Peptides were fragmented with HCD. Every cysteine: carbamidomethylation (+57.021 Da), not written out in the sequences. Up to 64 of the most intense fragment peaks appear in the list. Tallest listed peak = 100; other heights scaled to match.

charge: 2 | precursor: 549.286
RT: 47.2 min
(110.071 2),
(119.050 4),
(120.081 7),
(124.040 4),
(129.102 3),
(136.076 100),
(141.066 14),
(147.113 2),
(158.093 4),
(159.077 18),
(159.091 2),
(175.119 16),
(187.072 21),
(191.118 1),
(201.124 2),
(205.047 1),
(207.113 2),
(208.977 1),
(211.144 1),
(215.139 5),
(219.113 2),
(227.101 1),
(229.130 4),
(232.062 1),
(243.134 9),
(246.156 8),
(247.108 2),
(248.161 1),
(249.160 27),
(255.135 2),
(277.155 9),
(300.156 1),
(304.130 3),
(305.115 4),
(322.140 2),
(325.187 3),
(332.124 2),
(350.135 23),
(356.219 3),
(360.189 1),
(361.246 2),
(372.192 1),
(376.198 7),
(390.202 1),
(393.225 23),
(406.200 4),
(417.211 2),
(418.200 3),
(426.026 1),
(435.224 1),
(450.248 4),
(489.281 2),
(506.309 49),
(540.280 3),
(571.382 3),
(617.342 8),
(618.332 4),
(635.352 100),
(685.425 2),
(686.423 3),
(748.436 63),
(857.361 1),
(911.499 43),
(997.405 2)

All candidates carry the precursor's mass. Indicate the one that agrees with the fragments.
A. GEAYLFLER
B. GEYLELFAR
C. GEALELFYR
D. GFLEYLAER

GEYLELFAR, listed as B. Matches (b and y ions) = 3 for A, 9 for B, 3 for C and 1 for D.

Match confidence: 99%
Fragment annotation: 175.119 y1, 246.156 y2, 393.225 y3, 506.309 y4, 635.352 y5, 748.436 y6, 911.499 y7, 187.072 b2, 350.135 b3, 158.093 y1-NH3, 229.130 y2-NH3, 376.198 y3-NH3, 489.281 y4-NH3, 617.342 y5-H2O, 332.124 b3-H2O, 159.077 a2, 322.140 a3, 540.280 prec-H2O++, 191.118 internal-FA-CO, 215.139 internal-LE-CO, 219.113 internal-FA, 243.134 internal-LE, 249.160 internal-YL-CO, 277.155 internal-YL, 356.219 internal-LEL, 372.192 internal-ELF-H2O, 390.202 internal-ELF, 406.200 internal-EYL, 120.081 imm(F), 136.076 imm(Y)